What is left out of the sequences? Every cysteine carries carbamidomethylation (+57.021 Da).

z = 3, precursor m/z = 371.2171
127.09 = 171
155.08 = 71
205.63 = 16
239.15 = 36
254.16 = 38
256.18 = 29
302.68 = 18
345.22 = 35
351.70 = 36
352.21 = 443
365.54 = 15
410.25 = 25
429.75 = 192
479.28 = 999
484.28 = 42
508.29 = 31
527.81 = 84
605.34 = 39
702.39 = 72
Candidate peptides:
#1 GPVRPPYLRG (very high)
Theoretical neutral mass: 1110.6298 Da | Precursor mass error: -0.3 ppm | Intensity explained: 97% | Bond coverage: 7 of 9 | Measured neutral mass: 1110.629 Da | Residues whose order the peaks leave open: L8-G10
Fragment annotation:
127.09 = 171 (a(2))
155.08 = 71 (b(2))
205.63 = 16 (b(4)^2)
239.15 = 36 (?)
254.16 = 38 (b(5)^2)
256.18 = 29 (int(VR))
302.68 = 18 (b(6)^2)
345.22 = 35 (y(3))
351.70 = 36 (y(6)^2)
352.21 = 443 (y(9)^3)
365.54 = 15 (precursor-17^3)
410.25 = 25 (b(4))
429.75 = 192 (y(7)^2)
479.28 = 999 (y(8)^2)
484.28 = 42 (?)
508.29 = 31 (y(4))
527.81 = 84 (y(9)^2)
605.34 = 39 (y(5))
702.39 = 72 (y(6))

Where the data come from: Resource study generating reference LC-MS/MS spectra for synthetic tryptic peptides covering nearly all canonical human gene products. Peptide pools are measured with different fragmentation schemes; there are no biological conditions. Sample conditions: run type: standard. Fragmentation was done with HCD. Sample: chemically synthesised peptides.